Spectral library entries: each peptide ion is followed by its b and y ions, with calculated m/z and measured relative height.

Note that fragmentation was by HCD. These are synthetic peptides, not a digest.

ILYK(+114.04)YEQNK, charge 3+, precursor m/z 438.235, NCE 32
[1086.521, 0.07] = y7;
[923.458, 0.32] = y6;
[681.320, 1.00] = y5;
[543.764, 0.22] = y7 2+;
[518.257, 0.24] = y4;
[462.233, 0.11] = y6 2+;
[389.214, 0.16] = y3;
[261.156, 0.30] = y2;
[227.175, 0.29] = b2;
[147.113, 0.14] = y1

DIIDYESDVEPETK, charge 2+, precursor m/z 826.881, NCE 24
[1424.643, 0.19] = y12;
[1311.559, 0.66] = y11;
[1196.532, 0.35] = y10;
[1179.505, 0.09] = b10;
[1050.463, 0.09] = b9;
[1033.468, 0.49] = y9;
[951.394, 0.09] = b8;
[904.426, 0.55] = y8;
[836.367, 0.04] = b7;
[817.394, 0.17] = y7;
[749.335, 0.13] = b6;
[712.825, 0.20] = y12 2+;
[702.367, 0.13] = y6;
[620.293, 0.14] = b5;
[603.298, 0.26] = y5;
[598.770, 0.07] = y10 2+;
[474.256, 1.00] = y4;
[457.229, 0.34] = b4;
[377.203, 0.02] = y3;
[342.202, 0.22] = b3;
[248.160, 0.10] = y2;
[229.118, 0.89] = b2;
[147.113, 0.03] = y1

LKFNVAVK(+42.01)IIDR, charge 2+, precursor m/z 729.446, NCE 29
[1283.772, 0.01] = b11;
[1216.705, 1.00] = y10;
[1168.745, 0.02] = b10;
[1069.636, 0.41] = y9;
[1055.661, 0.04] = b9;
[955.594, 0.26] = y8;
[942.577, 0.04] = b8;
[856.525, 0.81] = y7;
[785.488, 0.22] = y6;
[772.472, 0.06] = b7;
[686.420, 0.21] = y5;
[673.403, 0.10] = b6;
[672.904, 0.35] = y11 2+;
[602.366, 0.12] = b5;
[516.314, 0.09] = y4;
[503.298, 0.04] = b4;
[403.230, 0.06] = y3;
[389.255, 0.14] = b3;
[290.146, 0.04] = y2;
[242.186, 0.28] = b2;
[175.119, 0.15] = y1

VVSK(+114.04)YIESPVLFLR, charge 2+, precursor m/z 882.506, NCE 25
[1589.894, 0.03] = b13;
[1565.869, 0.09] = y12;
[1478.837, 0.02] = y11;
[1476.810, 0.05] = b12;
[1329.741, 0.07] = b11;
[1236.699, 0.75] = y10;
[1216.657, 0.04] = b10;
[1117.589, 0.01] = b9;
[1073.635, 0.68] = y9;
[1020.536, 0.15] = b8;
[960.551, 0.74] = y8;
[933.504, 0.22] = b7;
[832.972, 0.10] = y13 2+;
[831.509, 0.51] = y7;
[804.461, 0.32] = b6;
[783.438, 1.00] = y12 2+;
[744.477, 0.39] = y6;
[739.922, 0.25] = y11 2+;
[691.377, 0.29] = b5;
[647.424, 0.01] = y5;
[548.355, 0.09] = y4;
[528.314, 0.19] = b4;
[435.271, 0.16] = y3;
[416.258, 0.02] = y7 2+;
[288.203, 0.11] = y2;
[286.176, 0.02] = b3;
[199.144, 0.08] = b2;
[175.119, 0.09] = y1

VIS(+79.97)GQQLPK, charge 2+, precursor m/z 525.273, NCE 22
[950.471, 0.03] = y8;
[903.434, 0.01] = b8;
[837.387, 1.00] = y7;
[806.381, 0.10] = b7;
[693.297, 0.03] = b6;
[670.388, 0.13] = y6;
[613.367, 0.02] = y5;
[565.238, 0.03] = b5;
[485.308, 0.04] = y4;
[475.739, 0.15] = y8 2+;
[380.158, 0.08] = b3;
[357.250, 0.09] = y3;
[244.166, 0.35] = y2;
[213.160, 0.33] = b2;
[147.113, 0.05] = y1

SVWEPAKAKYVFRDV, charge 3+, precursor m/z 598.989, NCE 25
[997.547, 0.03] = y8;
[804.930, 1.00] = y13 2+;
[798.414, 0.08] = y6;
[711.891, 0.21] = y12 2+;
[703.877, 0.01] = b12 2+;
[647.369, 0.65] = y11 2+;
[635.351, 0.05] = y5;
[598.843, 0.09] = y10 2+;
[580.809, 0.02] = b10 2+;
[563.324, 0.01] = y9 2+;
[536.283, 0.05] = y4;
[502.230, 0.04] = b4;
[499.277, 0.02] = y8 2+;
[399.711, 0.02] = y6 2+;
[373.187, 0.05] = b3;
[187.108, 0.20] = b2

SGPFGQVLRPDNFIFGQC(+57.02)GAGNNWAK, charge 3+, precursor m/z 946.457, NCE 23
[1528.791, 0.33] = b14;
[1309.574, 0.91] = y12;
[1298.629, 0.19] = y23 2+;
[1225.095, 0.60] = y22 2+;
[1196.584, 0.35] = y21 2+;
[1162.506, 0.96] = y11;
[1132.555, 0.46] = y20 2+;
[1083.021, 0.49] = y19 2+;
[1026.479, 0.35] = y18 2+;
[977.426, 0.82] = y9;
[948.428, 0.40] = y17 2+;
[942.516, 0.82] = b9;
[838.433, 0.37] = b15 2+;
[817.395, 0.68] = y8;
[786.414, 0.26] = b8;
[764.899, 0.66] = b14 2+;
[760.374, 0.17] = y7;
[708.357, 1.00] = b13 2+;
[689.337, 0.44] = y6;
[673.330, 0.17] = b7;
[655.291, 0.53] = y12 2+;
[446.203, 0.22] = b5;
[218.150, 0.25] = y2;
[147.113, 0.21] = y1

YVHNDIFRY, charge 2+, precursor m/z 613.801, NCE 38
[1063.532, 0.03] = y8;
[964.464, 0.41] = y7;
[827.405, 1.00] = y6;
[742.352, 0.02] = b6;
[713.362, 0.37] = y5;
[629.268, 0.04] = b5;
[598.335, 0.56] = y4;
[532.270, 0.07] = y8 2+;
[485.251, 0.15] = y3;
[482.735, 0.69] = y7 2+;
[400.198, 0.20] = b3;
[338.182, 0.09] = y2;
[263.139, 0.03] = b2;
[182.081, 0.04] = y1

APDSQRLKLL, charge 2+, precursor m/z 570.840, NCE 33
[1069.636, 0.12] = y9;
[1009.579, 0.03] = b9;
[972.584, 0.76] = y8;
[896.495, 0.45] = b8;
[857.557, 0.40] = y7;
[770.525, 0.10] = y6;
[768.400, 0.13] = b7;
[655.316, 0.09] = b6;
[642.466, 0.08] = y5;
[535.322, 1.00] = y9 2+;
[505.293, 0.77] = b9 2+;
[499.215, 0.02] = b5;
[486.795, 0.08] = y8 2+;
[486.365, 0.02] = y4;
[448.751, 0.36] = b8 2+;
[429.282, 0.12] = y7 2+;
[384.704, 0.02] = b7 2+;
[373.281, 0.07] = y3;
[371.156, 0.03] = b4;
[284.124, 0.11] = b3;
[245.186, 0.29] = y2;
[169.097, 0.16] = b2;
[132.102, 0.07] = y1

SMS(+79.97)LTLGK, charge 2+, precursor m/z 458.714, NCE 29
[698.348, 1.00] = y6;
[531.350, 0.40] = y5;
[418.266, 0.75] = y4;
[415.198, 0.19] = y7 2+;
[386.078, 0.14] = b3;
[317.218, 0.67] = y3;
[219.080, 0.50] = b2;
[204.134, 0.96] = y2;
[147.113, 0.58] = y1

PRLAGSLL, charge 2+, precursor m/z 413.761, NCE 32
[695.420, 0.94] = b7;
[582.336, 0.77] = b6;
[495.304, 0.22] = b5;
[438.282, 0.09] = b4;
[367.245, 0.15] = b3;
[348.214, 0.10] = b7 2+;
[291.672, 0.05] = b6 2+;
[254.161, 0.12] = b2;
[245.186, 0.08] = y2;
[132.102, 1.00] = y1

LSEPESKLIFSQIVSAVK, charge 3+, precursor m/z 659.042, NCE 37
[1419.857, 0.08] = y13;
[1204.730, 0.40] = y11;
[1091.646, 0.65] = y10;
[997.556, 0.10] = b9;
[978.562, 0.96] = y9;
[931.517, 0.08] = y17 2+;
[884.472, 0.45] = b8;
[831.493, 0.68] = y8;
[771.388, 0.16] = b7;
[744.461, 0.29] = y7;
[710.432, 0.14] = y13 2+;
[616.403, 0.59] = y6;
[503.319, 0.98] = y5;
[404.250, 1.00] = y4;
[330.166, 0.60] = b3;
[317.218, 0.32] = y3;
[246.181, 0.47] = y2;
[201.123, 0.69] = b2;
[159.113, 0.07] = y3 2+;
[147.113, 0.62] = y1

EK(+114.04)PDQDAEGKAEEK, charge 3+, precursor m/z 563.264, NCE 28
[976.458, 0.02] = y9;
[861.431, 0.03] = y8;
[827.353, 0.01] = b6;
[790.394, 0.04] = y7;
[771.339, 0.02] = b13 2+;
[661.352, 0.06] = y6;
[658.802, 1.00] = y12 2+;
[610.276, 0.02] = y11 2+;
[552.762, 0.05] = y10 2+;
[488.733, 0.02] = y9 2+;
[476.235, 0.02] = y4;
[431.219, 0.05] = y8 2+;
[372.188, 0.10] = b2;
[331.179, 0.03] = y6 2+;
[276.155, 0.03] = y2;
[147.113, 0.03] = y1

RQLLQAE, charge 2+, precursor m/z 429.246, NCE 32
[710.431, 0.23] = b6;
[639.394, 1.00] = b5;
[511.335, 1.00] = b4;
[398.251, 0.66] = b3;
[347.156, 0.02] = y3;
[320.200, 0.02] = b5 2+;
[285.167, 0.18] = b2;
[256.171, 0.07] = b4 2+;
[219.098, 0.47] = y2;
[148.060, 0.86] = y1